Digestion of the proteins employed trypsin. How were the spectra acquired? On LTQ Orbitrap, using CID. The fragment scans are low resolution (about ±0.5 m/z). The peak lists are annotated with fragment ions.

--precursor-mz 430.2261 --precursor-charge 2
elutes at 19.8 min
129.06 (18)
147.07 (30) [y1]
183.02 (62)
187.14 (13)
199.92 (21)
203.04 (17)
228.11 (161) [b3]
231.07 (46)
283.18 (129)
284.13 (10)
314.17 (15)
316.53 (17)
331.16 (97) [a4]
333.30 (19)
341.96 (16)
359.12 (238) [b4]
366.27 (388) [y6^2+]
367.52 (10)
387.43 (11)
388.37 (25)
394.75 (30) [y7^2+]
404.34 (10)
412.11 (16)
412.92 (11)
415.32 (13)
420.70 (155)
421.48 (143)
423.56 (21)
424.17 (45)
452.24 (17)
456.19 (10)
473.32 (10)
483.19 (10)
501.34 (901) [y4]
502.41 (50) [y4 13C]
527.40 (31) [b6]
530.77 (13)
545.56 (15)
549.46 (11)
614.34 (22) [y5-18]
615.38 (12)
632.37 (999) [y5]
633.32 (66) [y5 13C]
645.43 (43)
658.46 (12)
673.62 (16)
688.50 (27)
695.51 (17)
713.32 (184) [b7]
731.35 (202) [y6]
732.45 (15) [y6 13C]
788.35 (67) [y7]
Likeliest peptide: AGVMPAWK [almost certain]
Calculated mass: 858.4422 Da | Error: -5.3 ppm | Bond coverage: 6 of 7 | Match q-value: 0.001 | Neutral mass: 858.438 Da